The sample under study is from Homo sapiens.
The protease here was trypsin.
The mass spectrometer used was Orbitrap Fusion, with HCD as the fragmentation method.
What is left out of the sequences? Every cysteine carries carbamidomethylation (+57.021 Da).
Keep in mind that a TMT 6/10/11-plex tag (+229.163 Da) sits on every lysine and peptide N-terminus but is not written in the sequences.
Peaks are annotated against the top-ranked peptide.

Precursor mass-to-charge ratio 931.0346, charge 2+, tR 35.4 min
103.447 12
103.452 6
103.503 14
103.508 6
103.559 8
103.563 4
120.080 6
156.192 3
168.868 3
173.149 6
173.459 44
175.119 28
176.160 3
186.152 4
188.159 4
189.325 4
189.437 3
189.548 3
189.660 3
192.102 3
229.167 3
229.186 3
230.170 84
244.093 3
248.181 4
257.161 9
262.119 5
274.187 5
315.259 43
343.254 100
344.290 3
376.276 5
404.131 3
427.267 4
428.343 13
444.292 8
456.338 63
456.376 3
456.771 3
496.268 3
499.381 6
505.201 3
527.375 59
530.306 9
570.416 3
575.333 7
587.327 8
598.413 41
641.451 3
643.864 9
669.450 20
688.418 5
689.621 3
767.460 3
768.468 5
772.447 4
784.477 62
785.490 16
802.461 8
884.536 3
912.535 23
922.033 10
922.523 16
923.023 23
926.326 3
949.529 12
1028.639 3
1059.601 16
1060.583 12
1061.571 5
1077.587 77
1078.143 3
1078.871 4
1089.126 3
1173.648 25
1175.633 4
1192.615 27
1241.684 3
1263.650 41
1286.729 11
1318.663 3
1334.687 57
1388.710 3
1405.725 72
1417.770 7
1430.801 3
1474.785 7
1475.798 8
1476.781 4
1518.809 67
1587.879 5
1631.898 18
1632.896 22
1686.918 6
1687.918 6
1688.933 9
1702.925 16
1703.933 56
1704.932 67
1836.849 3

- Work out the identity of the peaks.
  120.080 immonium F; 175.119 y1; 230.170 cleaved tag; 244.093 DQ internal; 257.161 y2-NH3; 262.119 FN internal; 274.187 y2; 315.259 a1; 343.254 b1; 427.267 y4-NH3; 428.343 a2; 444.292 y4; 456.338 b2; 499.381 a3; 505.201 DQFN internal; 527.375 b3; 570.416 a4; 575.333 y5; 598.413 b4; 641.451 a5; 669.450 b5; 688.418 y6; 784.477 b6; 802.461 y7; 884.536 a7; 912.535 b7; 922.033 p-H2O²⁺; 922.523 p-NH3²⁺; 923.023 p-NH3²⁺+i; 949.529 y8; 1059.601 b8; 1077.587 y9; 1173.648 b9; 1192.615 y10; 1263.650 y11; 1286.729 b10; 1334.687 y12; 1388.710 y13-NH3; 1405.725 y13; 1417.770 b11; 1474.785 b12; 1475.798 b12+i; 1518.809 y14; 1587.879 b13

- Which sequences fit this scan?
  LLAAADQFNIMGIVR, 0.99

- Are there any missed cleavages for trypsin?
  The peptide contains none.

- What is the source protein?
  Kelch-like protein 10 (KLHL10, Q6JEL2), residues 112 to 126.

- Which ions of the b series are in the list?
  b1, b2, b3, b4, b5, b6, b7, b8, b9, b10, b11, b12 and b13.

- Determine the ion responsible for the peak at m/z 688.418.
  m/z 688.418 = y6; the last 6 residues (IMGIVR), charge 1+.